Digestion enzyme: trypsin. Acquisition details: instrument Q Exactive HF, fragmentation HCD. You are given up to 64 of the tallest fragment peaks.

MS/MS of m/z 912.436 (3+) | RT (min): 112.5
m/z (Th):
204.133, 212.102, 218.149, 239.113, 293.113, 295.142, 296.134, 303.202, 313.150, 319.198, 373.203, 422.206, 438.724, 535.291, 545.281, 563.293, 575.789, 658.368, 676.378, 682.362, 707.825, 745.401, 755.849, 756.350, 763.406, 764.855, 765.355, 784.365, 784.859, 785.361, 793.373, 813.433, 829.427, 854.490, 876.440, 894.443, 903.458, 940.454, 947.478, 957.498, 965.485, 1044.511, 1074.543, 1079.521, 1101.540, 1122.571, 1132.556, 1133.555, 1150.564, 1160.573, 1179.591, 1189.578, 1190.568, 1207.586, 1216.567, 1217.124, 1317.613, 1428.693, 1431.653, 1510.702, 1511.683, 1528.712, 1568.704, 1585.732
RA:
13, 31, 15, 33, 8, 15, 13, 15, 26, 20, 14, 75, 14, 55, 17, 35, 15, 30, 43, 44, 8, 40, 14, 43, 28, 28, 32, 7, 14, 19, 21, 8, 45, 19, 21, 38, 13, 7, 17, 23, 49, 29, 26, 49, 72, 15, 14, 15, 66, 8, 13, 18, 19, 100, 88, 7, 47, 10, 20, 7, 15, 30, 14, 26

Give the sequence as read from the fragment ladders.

Neutral mass 2734.286 Da (precursor m/z 912.436, 3+).

The y-ion series, read from the C-terminus, with a start of 19.018 (water plus a proton):
y2 218.149: +199.131 = possibly A + K
y3 319.198: +101.049 = T
y4 422.206: +103.008 = C
y5 535.291: +113.085 = L/I
y6 682.362: +147.071 = F
y7 829.427: +147.065 = F
y8 957.498: +128.071 = Q
y9 1044.511: +87.013 = S
y10 1101.540: +57.029 = G
y11 1216.567: +115.027 = a mass that would fit D
y12 1317.613: +101.046 = T
y13 1431.653: +114.040 = N
y14 1528.712: +97.059 = P
y15 1585.732: +57.020 = G
Taking the last y ion from MH+ leaves 1149.56 = a gap, not read here

From a start of one proton (1.007), the b ions read from the N-terminal end:
b2 239.113: +238.106 = possibly H + T
b3 296.134: +57.021 = G
b 563.293: +267.159 = a gap, not read here
b 676.378: +113.085 = L/I
b 763.406: +87.028 = S
b 894.443: +131.037 = M
b 965.485: +71.042 = A
b 1079.521: +114.036 = N
b 1150.564: +71.043 = A
b 1207.586: +57.022 = G

Result: [gap 238.106]G[gap 267.159]LSMANAGPNT[gap 115.027]GSQFFLCT[gap 199.131], incomplete where a mass is shown. Leu and Ile weigh the same, so both are written L.

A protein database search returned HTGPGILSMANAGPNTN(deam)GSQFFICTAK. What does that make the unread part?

The gap of 238.106 is HT, calculated 238.107.
The gap of 267.159 is PGI, calculated 267.158.
The gap of 115.027 is N(deam), calculated 115.027.
The gap of 199.131 is AK, calculated 199.132.
Peptide mass: 2734.284 Da (calculated).

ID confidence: 99%
Matched peaks:
- 212.102: PN internal
- 218.149: y2
- 239.113: b2
- 295.142: FF internal
- 296.134: b3
- 313.150: PNT internal
- 319.198: y3
- 373.203: b8-18^2
- 422.206: y4
- 438.724: b9-18^2
- 535.291: y5
- 545.281: b6-18
- 563.293: b6
- 575.789: b12^2
- 658.368: b7-18
- 676.378: b7
- 682.362: y6
- 707.825: y13-17^2
- 745.401: b8-18
- 755.849: y14-18^2
- 756.350: y14-17^2
- 763.406: b8
- 764.855: y14^2
- 765.355: y14^2+i
- 784.365: y15-18^2
- 784.859: y15-17^2
- 785.361: y15-17^2+i
- 793.373: y15^2
- 829.427: y7
- 876.440: b9-18
- 894.443: b9
- 940.454: y8-17
- 947.478: b10-18
- 957.498: y8
- 965.485: b10
- 1044.511: y9
- 1079.521: b11
- 1101.540: y10
- 1122.571: a12
- 1132.556: b12-18
- 1133.555: b12-17
- 1150.564: b12
- 1179.591: a13
- 1189.578: b13-18
- 1190.568: b13-17
- 1207.586: b13
- 1216.567: y11
- 1317.613: y12
- 1431.653: y13
- 1510.702: y14-18
- 1511.683: y14-17
- 1528.712: y14
- 1568.704: y15-17
- 1585.732: y15